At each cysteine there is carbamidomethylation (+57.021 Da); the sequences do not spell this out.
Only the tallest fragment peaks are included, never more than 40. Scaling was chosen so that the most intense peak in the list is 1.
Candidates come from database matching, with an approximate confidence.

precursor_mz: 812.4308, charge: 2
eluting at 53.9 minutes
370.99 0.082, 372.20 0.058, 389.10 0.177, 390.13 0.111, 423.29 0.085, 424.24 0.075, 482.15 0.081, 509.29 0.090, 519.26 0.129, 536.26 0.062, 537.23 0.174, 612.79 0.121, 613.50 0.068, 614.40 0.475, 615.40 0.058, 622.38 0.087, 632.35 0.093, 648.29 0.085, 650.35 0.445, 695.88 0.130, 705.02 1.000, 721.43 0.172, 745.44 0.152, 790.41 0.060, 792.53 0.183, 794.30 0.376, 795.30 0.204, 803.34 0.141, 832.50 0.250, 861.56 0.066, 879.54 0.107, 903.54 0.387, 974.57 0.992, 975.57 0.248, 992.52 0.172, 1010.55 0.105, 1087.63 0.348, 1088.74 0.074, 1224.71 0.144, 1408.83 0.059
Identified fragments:
ion	m/z
y6	614.40
y7	745.44
y8	832.50
y9	903.54
y10	974.57
y11	1087.63
y12	1224.71
y12++	612.79
y14	1408.83
y14++	705.02
b5	537.23
b6	650.35
b7	721.43
b8	792.53
b9	879.54
b10	1010.55
y14-H2O++	695.88
b5-H2O	519.26
b6-H2O	632.35
b9-H2O	861.56
b10-H2O	992.52
a5	509.29
a6	622.38
parent-H2O++	803.34
y6 13C	615.40
y10 13C	975.57
y11 13C	1088.74
Top candidate: TNPSHIAASMPGTVIK
Chance of being right: 0.99
Calculated monoisotopic mass: 1622.8450 Da | Precursor error: +1.2 ppm | Bond coverage: 8 of 15 | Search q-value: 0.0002 | Observed mass: 1622.847 Da | Stretches of unproven order: T1-N2, P3-S4, P11-K16

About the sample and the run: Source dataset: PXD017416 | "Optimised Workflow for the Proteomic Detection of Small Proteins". Organism of origin: Bacillus subtilis subsp. subtilis str. 168. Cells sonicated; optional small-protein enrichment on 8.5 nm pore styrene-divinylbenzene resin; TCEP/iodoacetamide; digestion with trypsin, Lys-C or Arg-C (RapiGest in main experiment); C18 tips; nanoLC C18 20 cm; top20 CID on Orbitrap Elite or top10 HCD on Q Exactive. Sample conditions: strain: 168 trp+; material: cells; extract: trypsin digest; method: LTQ Orbitrap Elite, CID. The digest was prepared with trypsin. Fragmented by CID. MS2 resolution: low (0.5 m/z tolerance).